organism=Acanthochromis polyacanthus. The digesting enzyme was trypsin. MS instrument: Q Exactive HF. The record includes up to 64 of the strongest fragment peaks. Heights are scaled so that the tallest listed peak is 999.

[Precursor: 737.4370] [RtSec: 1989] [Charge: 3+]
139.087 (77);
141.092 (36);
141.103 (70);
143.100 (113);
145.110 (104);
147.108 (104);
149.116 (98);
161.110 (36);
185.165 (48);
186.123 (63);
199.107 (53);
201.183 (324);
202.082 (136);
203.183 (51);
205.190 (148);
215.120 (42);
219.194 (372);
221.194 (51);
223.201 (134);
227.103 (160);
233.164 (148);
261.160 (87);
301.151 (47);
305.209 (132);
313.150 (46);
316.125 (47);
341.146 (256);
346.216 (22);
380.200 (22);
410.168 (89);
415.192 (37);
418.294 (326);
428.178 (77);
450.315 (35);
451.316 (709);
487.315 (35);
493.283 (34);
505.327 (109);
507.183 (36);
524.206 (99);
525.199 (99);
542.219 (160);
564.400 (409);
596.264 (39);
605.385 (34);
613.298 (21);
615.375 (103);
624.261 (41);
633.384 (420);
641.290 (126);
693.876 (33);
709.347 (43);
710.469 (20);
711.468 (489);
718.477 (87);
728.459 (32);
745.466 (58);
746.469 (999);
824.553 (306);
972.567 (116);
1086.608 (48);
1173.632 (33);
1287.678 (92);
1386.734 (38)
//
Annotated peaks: 746.469 (b4) | 451.316 (y1) | 711.468 (y3) | 633.384 (b3) | 564.400 (y2) | 418.294 (b1) | 824.553 (y4) | 341.146 (internal PEN) | 542.219 (internal PENSN) | 227.103 (internal PE) | 233.164 (internal IF-CO) | 202.082 (internal NS) | 305.209 (tag ion) | 641.290 (internal PENSNV) | 972.567 (b6) | 505.327 (b2) | 615.375 (b3-H2O) | 1287.678 (b9) | 718.477 (a4) | 261.160 (internal IF) | 428.178 (internal PENS) | 199.107 (internal PE-CO) | 1086.608 (b7) | 316.125 (internal NSN) | 301.151 (internal SNV) | 1386.734 (b10) | 415.192 (internal NSNV) | 487.315 (b2-H2O) | 605.385 (a3) | 1173.632 (b8) | 728.459 (b4-H2O)
First choice: [iTRAQ8plex]-LSQLPENSNVIFLK[iTRAQ8plex] - high, 99%
Chemical formula: C87[13C]14H168N24[15N]2O28
Backbone bonds with an ion: 12 of 13
Measured neutral mass: 2209.289 Da